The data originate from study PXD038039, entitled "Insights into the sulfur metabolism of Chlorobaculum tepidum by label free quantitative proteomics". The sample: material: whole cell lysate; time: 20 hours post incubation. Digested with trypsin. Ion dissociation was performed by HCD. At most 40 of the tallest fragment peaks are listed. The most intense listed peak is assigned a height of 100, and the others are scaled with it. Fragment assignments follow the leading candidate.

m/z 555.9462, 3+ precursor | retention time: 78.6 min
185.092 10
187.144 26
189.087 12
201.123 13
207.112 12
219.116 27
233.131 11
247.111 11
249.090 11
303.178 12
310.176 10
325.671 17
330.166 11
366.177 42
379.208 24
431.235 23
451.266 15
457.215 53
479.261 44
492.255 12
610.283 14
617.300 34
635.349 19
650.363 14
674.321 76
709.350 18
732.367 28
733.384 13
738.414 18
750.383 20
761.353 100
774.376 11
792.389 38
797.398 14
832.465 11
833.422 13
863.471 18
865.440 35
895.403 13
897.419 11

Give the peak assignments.
y2+ (303.178) | y3+ (431.235) | y5+ (617.300) | y6+ (674.321) | y7+ (761.353) | b3+ (366.177) | b4+ (479.261) | b7+ (792.389) | b7-H2O+ (774.376) | a2+ (201.123) | a4+ (451.266) | int(PS) (185.092) | int(SEL) (330.166)

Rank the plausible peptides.
LDHLPSELSGGEQQR - 99%